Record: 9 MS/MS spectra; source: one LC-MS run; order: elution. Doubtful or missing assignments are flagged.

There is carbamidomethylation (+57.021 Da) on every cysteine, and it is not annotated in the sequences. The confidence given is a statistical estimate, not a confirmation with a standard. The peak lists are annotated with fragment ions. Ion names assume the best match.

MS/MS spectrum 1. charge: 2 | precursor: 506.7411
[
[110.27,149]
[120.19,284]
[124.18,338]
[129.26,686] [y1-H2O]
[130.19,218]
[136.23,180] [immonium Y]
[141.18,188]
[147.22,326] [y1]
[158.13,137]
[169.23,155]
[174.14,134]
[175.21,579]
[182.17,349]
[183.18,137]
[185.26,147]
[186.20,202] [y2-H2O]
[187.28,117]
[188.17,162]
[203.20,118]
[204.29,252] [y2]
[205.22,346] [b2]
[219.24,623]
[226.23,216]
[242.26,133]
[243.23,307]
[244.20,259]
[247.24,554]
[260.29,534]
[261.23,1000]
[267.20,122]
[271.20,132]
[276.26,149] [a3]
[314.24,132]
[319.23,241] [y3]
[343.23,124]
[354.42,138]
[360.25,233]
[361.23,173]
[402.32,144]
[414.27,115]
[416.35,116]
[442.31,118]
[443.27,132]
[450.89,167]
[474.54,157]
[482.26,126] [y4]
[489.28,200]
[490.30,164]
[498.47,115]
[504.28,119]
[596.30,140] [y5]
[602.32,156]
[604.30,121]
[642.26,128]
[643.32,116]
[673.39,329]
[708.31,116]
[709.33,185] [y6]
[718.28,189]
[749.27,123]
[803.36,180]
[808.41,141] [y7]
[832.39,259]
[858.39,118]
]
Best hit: GM[+15.9949]VLNYN[+0.9840]GK
How sure: fairly confident
Other possibilities: none in contention
Chemical formula: C43H69N11O15S | Precursor error: -1.9 ppm | Cleavages seen: 7 of 8 | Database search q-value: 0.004 | From protein: Elongation factor P-like protein (yeiP, P0A6P0) | Taxon: Escherichia coli | Neutral mass: 1011.468 Da

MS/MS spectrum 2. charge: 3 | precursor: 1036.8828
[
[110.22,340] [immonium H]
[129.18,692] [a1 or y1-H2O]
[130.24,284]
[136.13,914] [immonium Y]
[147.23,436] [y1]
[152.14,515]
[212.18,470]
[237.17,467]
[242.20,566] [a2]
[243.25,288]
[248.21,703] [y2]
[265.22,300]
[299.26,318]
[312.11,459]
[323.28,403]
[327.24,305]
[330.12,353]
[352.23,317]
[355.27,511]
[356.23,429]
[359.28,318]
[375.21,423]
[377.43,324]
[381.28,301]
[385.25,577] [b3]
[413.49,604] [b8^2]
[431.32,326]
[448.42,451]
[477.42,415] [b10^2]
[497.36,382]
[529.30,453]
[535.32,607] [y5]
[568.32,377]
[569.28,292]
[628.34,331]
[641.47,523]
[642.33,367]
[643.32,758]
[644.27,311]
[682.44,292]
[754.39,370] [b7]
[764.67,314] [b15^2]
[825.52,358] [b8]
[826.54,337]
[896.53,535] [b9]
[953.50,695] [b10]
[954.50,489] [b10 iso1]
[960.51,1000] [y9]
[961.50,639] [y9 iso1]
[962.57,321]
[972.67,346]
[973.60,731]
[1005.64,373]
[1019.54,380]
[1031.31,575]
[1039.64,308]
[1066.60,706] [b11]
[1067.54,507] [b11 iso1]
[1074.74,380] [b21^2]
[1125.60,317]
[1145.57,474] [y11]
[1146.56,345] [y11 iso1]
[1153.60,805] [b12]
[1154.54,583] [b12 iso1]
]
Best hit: RLDNAALAAGISPNYINAHGKPQSISAETK via the M+1 peak
How sure: leaning
Other possibilities: none in contention
Neutral mass: 3107.627 Da (M+1 peak)

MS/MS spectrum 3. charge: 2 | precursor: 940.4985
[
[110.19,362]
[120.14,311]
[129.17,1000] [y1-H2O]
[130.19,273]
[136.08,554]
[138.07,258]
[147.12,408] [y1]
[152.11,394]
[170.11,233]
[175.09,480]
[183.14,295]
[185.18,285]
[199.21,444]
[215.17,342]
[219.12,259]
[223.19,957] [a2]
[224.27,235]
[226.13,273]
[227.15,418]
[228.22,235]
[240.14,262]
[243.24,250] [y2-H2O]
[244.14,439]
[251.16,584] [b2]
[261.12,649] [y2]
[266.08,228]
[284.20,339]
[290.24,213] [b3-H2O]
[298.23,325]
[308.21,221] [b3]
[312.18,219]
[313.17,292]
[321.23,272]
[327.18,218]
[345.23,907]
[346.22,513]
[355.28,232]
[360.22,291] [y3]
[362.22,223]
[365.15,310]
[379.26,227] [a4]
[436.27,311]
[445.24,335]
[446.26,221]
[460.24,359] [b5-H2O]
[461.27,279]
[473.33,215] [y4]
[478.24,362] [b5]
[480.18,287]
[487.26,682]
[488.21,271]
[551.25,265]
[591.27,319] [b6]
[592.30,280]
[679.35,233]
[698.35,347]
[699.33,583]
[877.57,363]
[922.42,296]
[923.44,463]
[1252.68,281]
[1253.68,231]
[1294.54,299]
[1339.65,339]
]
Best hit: HIGVAISGNEEDALLVNK via the M+1 peak
How sure: leaning
Other possibilities: HIGVAISGN[+0.9840]EEDALLVNK (doubtful)
A deamidated peptide is hard to tell from a heavier isotope of the unmodified one.
From protein: Universal stress protein D (uspD, P67090) | Taxon: Escherichia coli | Neutral mass: 1878.982 Da (M+1 peak)

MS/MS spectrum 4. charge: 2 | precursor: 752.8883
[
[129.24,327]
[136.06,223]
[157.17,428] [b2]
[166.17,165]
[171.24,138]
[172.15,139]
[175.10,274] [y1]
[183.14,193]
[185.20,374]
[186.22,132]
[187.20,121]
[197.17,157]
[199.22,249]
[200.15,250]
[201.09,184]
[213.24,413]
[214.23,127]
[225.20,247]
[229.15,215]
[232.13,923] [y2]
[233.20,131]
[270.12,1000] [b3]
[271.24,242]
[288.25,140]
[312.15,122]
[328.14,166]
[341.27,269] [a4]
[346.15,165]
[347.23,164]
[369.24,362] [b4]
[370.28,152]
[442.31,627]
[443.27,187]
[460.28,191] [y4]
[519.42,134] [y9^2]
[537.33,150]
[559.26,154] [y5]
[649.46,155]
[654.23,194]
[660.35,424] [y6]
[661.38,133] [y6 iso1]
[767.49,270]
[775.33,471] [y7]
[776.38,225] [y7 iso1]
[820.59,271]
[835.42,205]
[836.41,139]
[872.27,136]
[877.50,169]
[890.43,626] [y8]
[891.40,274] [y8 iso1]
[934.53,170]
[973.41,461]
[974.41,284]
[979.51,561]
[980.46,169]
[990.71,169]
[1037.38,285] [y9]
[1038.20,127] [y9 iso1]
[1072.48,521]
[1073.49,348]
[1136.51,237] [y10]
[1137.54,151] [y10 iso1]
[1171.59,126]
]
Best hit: GVLVVM[+15.9949]N[+0.9840]DTVLDGR
How sure: confident
Other possibilities: none in contention
Chemical formula: C63H109N17O23S | Precursor error: +1.2 ppm | Cleavages seen: 11 of 13 | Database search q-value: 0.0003 | From protein: L-asparaginase 2 (ansB, P00805) | Taxon: Escherichia coli | Neutral mass: 1503.762 Da

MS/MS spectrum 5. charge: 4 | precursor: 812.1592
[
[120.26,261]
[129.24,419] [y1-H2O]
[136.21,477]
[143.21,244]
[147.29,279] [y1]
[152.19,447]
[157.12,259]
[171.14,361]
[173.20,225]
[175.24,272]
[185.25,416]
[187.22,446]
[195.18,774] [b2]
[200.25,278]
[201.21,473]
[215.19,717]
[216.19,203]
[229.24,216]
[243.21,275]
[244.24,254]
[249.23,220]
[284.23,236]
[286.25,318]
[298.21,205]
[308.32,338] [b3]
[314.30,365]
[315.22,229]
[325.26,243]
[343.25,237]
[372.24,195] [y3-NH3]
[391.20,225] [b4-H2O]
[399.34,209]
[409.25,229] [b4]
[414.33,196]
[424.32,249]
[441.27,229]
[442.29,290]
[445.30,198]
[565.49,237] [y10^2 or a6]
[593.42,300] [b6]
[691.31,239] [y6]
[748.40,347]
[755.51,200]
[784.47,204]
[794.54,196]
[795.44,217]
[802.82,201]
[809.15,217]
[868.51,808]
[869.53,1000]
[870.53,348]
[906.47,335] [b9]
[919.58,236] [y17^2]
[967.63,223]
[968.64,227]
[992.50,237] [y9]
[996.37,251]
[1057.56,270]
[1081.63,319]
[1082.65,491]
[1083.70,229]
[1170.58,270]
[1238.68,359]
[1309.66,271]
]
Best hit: GHLTLAIAELESGDDHSAQAVHTTVSQSLEK via the M+1 peak
How sure: fairly confident
Other possibilities: none in contention
Chemical formula: C137H222N40O51 | Cleavages seen: 9 of 30 | From protein: Uncharacterized protein YfcL (yfcL, P64541) | Taxon: Escherichia coli | Neutral mass: 3244.608 Da (M+1 peak)

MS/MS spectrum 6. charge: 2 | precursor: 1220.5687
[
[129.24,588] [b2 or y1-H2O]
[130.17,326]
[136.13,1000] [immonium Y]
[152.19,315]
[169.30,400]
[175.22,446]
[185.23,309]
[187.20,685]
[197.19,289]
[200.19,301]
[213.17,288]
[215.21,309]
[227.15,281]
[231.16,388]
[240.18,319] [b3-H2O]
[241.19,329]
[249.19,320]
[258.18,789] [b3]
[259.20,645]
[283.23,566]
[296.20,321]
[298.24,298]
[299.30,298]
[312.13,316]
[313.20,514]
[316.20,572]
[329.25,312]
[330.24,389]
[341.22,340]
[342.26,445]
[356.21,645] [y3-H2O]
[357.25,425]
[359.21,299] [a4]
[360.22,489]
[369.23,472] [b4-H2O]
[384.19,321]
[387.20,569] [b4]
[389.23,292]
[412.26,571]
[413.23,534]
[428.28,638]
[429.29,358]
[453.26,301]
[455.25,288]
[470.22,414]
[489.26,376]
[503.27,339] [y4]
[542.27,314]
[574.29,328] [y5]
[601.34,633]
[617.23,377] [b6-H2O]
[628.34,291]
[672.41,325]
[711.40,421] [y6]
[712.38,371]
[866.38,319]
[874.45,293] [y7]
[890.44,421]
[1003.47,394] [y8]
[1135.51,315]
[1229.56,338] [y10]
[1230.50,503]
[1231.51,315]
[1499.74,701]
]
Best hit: AGEEFTIDVTFPEEYHAENLK via the M+1 peak
How sure: doubtful
Other possibilities: none in contention
Neutral mass: 2439.123 Da (M+1 peak)

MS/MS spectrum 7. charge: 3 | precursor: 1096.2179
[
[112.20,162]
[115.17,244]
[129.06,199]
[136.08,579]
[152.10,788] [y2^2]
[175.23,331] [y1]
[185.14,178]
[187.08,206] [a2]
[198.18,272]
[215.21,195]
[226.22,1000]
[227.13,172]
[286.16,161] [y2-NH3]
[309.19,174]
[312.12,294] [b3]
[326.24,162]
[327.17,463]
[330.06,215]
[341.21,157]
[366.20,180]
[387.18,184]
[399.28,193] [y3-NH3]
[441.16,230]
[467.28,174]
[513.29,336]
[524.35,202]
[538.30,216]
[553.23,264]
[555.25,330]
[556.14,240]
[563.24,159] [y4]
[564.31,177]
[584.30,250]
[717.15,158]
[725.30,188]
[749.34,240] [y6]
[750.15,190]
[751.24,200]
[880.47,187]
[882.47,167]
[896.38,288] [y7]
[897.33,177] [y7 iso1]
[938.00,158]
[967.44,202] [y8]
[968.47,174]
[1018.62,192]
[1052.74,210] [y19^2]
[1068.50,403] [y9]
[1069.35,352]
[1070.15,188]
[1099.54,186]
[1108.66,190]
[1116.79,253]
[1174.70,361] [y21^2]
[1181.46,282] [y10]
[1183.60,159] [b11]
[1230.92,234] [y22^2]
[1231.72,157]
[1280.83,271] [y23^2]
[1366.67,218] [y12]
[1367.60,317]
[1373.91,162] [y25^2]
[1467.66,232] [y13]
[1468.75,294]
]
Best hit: VDPQTGEVIDQ[+0.9840]GTLDHLTGQLTAFGEFIQR
How sure: tentative
Other possibilities: VDPQTGEVIDQGTLDHLTGQLTAFGEFIQR via the M+1 peak (doubtful); VDPQTGEVIDQGTLDHLTGQ[+0.9840]LTAFGEFIQR (doubtful); VDPQ[+0.9840]TGEVIDQGTLDHLTGQLTAFGEFIQR (doubtful)
From protein: Quinone reductase (chrR, P0AGE7) | Taxon: Escherichia coli | Neutral mass: 3285.632 Da

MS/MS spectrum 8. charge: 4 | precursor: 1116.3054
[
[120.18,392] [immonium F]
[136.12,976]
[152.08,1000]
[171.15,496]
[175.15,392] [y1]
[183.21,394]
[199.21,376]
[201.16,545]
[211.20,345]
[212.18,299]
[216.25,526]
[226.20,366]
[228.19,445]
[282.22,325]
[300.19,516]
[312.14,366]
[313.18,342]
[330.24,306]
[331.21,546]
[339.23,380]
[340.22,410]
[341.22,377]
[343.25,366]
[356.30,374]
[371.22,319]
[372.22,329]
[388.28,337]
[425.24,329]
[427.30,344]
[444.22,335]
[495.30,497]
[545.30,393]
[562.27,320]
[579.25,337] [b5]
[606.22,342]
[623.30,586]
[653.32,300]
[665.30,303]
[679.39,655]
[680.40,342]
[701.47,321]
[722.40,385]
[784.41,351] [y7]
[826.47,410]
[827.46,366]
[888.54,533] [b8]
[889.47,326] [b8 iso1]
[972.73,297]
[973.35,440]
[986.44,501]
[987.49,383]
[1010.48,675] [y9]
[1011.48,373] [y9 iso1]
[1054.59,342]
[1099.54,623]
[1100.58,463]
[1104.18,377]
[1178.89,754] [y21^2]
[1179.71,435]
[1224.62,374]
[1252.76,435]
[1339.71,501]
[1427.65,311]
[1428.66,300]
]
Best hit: TTNDM[+15.9949]PIVDPQGFDALNLFPLQINPHFTNALPEGHKGETR via the M+1 peak
How sure: doubtful
Other possibilities: TTNDM[+15.9949]PIVDPQGFDALNLFPLQIN[+0.9840]PHFTNALPEGHKGETR (doubtful); TTNDM[+15.9949]PIVDPQGFDALNLFPLQINPHFTN[+0.9840]ALPEGHKGETR (doubtful)
A deamidated peptide is hard to tell from a heavier isotope of the unmodified one.
Neutral mass: 4461.192 Da (M+1 peak)

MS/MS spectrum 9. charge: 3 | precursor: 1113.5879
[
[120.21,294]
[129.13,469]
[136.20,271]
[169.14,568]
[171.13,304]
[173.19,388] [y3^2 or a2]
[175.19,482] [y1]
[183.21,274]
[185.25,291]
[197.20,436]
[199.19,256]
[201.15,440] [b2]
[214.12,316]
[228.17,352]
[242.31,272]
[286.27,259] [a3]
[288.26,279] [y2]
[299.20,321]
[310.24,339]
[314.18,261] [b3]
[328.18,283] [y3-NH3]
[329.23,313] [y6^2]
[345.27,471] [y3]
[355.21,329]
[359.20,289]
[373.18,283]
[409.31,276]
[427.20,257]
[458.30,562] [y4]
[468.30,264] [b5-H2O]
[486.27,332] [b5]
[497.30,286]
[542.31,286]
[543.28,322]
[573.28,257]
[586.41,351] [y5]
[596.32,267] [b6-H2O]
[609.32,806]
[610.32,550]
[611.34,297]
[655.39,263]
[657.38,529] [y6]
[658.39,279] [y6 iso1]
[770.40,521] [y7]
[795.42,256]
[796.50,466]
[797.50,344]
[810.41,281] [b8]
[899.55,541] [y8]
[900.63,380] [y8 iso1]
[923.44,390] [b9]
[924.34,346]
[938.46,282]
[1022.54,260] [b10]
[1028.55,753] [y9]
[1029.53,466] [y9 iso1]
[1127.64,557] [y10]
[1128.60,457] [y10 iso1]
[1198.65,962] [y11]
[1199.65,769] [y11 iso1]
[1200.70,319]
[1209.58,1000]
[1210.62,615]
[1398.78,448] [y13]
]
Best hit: AELDGKPVIVCSTGIGGPSTSIAVEELAQLGIR via the M+1 peak
How sure: leaning
Other possibilities: none in contention
Neutral mass: 3337.742 Da (M+1 peak)

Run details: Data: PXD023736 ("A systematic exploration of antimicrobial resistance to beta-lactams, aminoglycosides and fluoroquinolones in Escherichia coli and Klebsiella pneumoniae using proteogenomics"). The sample under study is from Escherichia coli. Proteins were digested with trypsin. The fragmentation method was HCD, and the measurements were made on Orbitrap Fusion Lumos. Fragment masses are of low resolution, good to about 0.5 m/z.